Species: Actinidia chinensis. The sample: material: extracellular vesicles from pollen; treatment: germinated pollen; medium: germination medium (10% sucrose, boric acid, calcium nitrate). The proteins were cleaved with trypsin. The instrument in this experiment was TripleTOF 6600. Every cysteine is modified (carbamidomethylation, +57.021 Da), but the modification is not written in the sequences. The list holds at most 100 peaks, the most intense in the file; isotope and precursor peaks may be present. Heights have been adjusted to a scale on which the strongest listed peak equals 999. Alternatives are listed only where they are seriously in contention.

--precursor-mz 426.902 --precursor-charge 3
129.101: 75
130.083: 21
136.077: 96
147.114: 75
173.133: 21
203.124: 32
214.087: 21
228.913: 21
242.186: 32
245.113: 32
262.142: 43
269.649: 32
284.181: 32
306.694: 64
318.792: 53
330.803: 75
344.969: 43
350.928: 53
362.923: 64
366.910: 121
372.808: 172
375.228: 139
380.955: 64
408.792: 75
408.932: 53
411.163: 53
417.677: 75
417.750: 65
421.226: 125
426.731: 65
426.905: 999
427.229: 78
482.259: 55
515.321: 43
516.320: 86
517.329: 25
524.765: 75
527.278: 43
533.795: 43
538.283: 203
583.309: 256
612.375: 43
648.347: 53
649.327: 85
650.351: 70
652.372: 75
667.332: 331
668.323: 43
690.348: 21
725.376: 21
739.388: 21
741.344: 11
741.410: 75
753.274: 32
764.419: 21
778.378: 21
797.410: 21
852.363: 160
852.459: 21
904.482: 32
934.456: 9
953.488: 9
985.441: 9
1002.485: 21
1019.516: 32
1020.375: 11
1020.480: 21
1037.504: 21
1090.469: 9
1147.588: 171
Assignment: IKELQEYLDK, near certain, 99%
Modified residues: none
Chemical formula: C58H95N13O19
Calculated mass: 1277.6867 Da
Intensity explained: 57%
Protein: Pyrophosphate--fructose 6-phosphate 1-phosphotransferase subunit alpha (PFP-ALPHA, A0A2R6RM90)
Species: Actinidia chinensis
Measured neutral mass: 1277.684 Da
Fragment assignments: 147.114 = y1; 262.142 = y2; 375.228 = y3; 538.283 = y4; 269.649 = y4 2+; 667.332 = y5; 1037.504 = y8; 583.309 = y9 2+; 242.186 = b2; 612.375 = b5; 306.694 = b5 2+; 741.410 = b6; 904.482 = b7; 129.101 = y1-H2O; 245.113 = y2-NH3; 649.327 = y5-H2O; 778.378 = y6-NH3; 1019.516 = y8-H2O; 1020.480 = y8-NH3; 1147.588 = y9-H2O; 421.226 = p-NH3 3+; 426.905 = p 3+; 136.077 = imm(Y)